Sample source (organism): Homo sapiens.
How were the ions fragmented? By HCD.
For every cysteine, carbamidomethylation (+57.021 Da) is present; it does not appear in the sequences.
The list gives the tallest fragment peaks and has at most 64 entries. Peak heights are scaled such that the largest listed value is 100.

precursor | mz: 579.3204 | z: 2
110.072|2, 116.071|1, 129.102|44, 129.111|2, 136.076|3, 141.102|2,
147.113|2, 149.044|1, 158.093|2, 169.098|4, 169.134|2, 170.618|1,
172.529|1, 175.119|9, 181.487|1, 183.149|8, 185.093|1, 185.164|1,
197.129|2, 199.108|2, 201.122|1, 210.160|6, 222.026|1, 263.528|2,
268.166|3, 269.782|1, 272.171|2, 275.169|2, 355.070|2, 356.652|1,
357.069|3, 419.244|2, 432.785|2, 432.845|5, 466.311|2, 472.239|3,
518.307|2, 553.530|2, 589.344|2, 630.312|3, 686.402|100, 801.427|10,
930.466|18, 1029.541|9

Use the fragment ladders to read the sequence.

For the precursor at m/z 579.3204 in charge state 2+, the neutral mass is 1156.626 Da.

y ions read from the C-terminal end; the starting point is water plus a proton (19.018):
y1 175.119: +156.101 = R
y3 419.244: +244.125 = a gap that may be F + P, or L/I + M (this step gives no order)
y4 518.307: +99.063 = V
y5 589.344: +71.037 = A
y6 686.402: +97.058 = P
y7 801.427: +115.025 = D
y8 930.466: +129.039 = E
y9 1029.541: +99.075 = V
Subtract the last y ion from the whole peptide (MH+): 128.09 = K

These steps get as far as KVEDPAV{244.125}R, leaving the gaps open.

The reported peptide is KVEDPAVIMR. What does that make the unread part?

244.125: IM, 244.125 by calculation
Whole peptide: calculated 1156.627 Da, measured 1156.626.

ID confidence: 0.99
Fragment assignments: [(686.402, "y6"), (930.466, "y8"), (801.427, "y7"), (175.119, "y1"), (1029.541, "y9"), (210.160, "b2-H2O"), (169.098, "internal-PA"), (472.239, "b4"), (268.166, "internal-PAV"), (589.344, "y5"), (419.244, "y3"), (518.307, "y4"), (158.093, "y1-NH3"), (141.102, "internal-PA-CO")]